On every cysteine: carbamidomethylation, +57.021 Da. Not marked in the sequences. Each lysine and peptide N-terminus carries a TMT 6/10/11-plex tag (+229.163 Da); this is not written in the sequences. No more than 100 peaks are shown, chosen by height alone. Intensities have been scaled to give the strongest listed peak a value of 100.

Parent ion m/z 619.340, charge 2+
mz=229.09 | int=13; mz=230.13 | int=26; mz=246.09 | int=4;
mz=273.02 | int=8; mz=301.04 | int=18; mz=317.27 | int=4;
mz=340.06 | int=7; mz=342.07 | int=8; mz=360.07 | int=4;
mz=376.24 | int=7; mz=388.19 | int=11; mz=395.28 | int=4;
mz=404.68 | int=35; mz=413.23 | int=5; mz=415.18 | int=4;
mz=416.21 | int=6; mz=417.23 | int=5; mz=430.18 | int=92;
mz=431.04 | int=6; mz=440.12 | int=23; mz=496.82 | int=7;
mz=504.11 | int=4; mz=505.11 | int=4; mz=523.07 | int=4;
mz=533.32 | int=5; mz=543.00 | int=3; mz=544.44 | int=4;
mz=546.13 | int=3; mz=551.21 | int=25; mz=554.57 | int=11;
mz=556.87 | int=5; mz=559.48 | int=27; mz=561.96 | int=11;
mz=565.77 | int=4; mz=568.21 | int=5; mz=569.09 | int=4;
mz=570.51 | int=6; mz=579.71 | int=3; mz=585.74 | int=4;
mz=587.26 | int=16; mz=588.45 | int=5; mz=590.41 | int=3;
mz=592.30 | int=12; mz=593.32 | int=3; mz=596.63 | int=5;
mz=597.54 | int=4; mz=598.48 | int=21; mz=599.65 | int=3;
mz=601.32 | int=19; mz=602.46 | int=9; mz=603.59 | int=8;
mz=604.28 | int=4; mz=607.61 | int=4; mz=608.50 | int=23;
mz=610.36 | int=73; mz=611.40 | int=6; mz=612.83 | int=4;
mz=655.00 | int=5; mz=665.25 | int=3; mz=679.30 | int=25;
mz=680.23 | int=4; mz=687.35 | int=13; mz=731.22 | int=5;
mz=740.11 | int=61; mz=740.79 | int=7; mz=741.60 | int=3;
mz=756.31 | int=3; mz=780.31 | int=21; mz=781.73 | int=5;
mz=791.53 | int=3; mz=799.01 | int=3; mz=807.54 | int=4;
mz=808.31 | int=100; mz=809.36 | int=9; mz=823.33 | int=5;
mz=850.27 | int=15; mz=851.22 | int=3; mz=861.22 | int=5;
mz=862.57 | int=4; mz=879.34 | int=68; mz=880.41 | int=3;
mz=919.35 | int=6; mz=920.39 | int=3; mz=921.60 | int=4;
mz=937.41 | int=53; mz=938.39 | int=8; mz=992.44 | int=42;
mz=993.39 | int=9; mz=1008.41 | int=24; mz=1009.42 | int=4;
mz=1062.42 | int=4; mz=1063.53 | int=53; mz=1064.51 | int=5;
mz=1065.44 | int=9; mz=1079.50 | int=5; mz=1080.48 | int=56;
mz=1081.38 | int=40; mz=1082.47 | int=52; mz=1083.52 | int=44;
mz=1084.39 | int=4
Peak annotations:
246.09 y2 +AR
430.18 y4 +AL
687.35 y6 +QE
850.27 y7 +Y
937.41 y8 +S
301.04 b1 +A
388.19 b2 +S
551.21 b3 +Y
679.30 b4 +Q
808.31 b5 +E
879.34 b6 +A
992.44 b7 +L
1063.53 b8 +A
229.09 y2-NH3
342.07 y3-NH3
919.35 y8-H2O
273.02 a1
360.07 a2
780.31 a5
610.36 precursor-H2O^2
431.04 y4 isotope
680.23 b4 isotope
809.36 b5 isotope
851.22 y7 isotope
880.41 b6 isotope
938.39 y8 isotope
993.39 b7 isotope
1064.51 b8 isotope
Likeliest peptide: ASYQEALAR
Confidence in the match: 99%
Share of listed intensity explained: 48%
Cleavages seen: 8 of 8
Organism: Homo sapiens
Neutral mass: 1236.665 Da
Termini: one end was not made by the enzyme

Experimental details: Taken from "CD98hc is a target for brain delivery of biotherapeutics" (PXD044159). The sample was sourced from Homo sapiens. The peptides come from proteins digested with trypsin. Acquisition: CID on Orbitrap Fusion. The fragment scans are low resolution (about ±0.5 m/z).